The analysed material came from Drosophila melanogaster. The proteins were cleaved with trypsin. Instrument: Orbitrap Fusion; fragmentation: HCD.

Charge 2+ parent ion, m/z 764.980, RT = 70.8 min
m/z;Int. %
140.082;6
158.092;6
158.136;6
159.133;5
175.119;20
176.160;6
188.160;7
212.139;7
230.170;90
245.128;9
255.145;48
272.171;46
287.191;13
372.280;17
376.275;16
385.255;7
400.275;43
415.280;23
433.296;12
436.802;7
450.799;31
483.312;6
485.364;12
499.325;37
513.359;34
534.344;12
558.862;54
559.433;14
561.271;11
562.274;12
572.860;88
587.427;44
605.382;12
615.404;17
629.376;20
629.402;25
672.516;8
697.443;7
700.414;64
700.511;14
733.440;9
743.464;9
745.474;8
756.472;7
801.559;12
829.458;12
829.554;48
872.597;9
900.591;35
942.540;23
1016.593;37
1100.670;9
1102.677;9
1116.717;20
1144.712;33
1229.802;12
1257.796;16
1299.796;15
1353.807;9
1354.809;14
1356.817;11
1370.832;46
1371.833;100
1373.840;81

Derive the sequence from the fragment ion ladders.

Precursor record: m/z 764.980 | charge 2+ | neutral mass 1527.945 Da.

From a start of water plus a proton (19.018), the y ions read from the C-terminal end:
y1 175.119: +156.101 = R
y2 272.171: +97.052 = P
y3 385.255: +113.084 = L/I
y5 629.376: +244.121 = a gap (could be F + P, or L/I + M, in either order)
y6 700.414: +71.038 = A
y7 829.458: +129.044 = E
y8 942.540: +113.082 = L/I
Final y -> MH+: 586.41 = K(+229.16) with the terminal +229.16

b series, read from the N-terminus, starting from a proton (1.007):
b1 587.427: +586.420 = K(+229.16) with the terminal +229.16
b2 700.511: +113.084 = L/I
b3 829.554: +129.043 = E
b4 900.591: +71.037 = A
b6 1144.712: +244.121 = a gap (could be F + P, or L/I + M, in either order)
b7 1257.796: +113.084 = L/I
The gap from the last b ion to the whole peptide (MH+, less water) is 253.15, which corresponds to a gap (could be P + R, in either order)

Together the steps give [TMT6plex]-K[TMT6plex]LEA(244.121 Da)LPR, with each open stretch written as its mass. L = Leu or Ile.

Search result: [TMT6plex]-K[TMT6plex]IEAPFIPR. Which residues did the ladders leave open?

244.121 = PF (calculated 244.121)
Total: 1527.954 Da calculated, 1527.945 Da from the precursor.

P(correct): 0.90
Ion assignments: {"y1-NH3": 158.09, "y1": 175.12, "tag ion": 230.17, "internal PF": 245.13, "y2-NH3": 255.15, "y2": 272.17, "y3": 385.26, "b4++": 450.80, "b5++": 499.33, "a1": 559.43, "b6++": 572.86, "b1": 587.43, "y5": 629.38, "b7++": 629.40, "a2": 672.52, "y6": 700.41, "b2": 700.51, "p-NH3++": 756.47, "a3": 801.56, "y7": 829.46, "b3": 829.55, "a4": 872.60, "b4": 900.59, "y8": 942.54, "a6": 1116.72, "b6": 1144.71, "a7": 1229.80, "b7": 1257.80}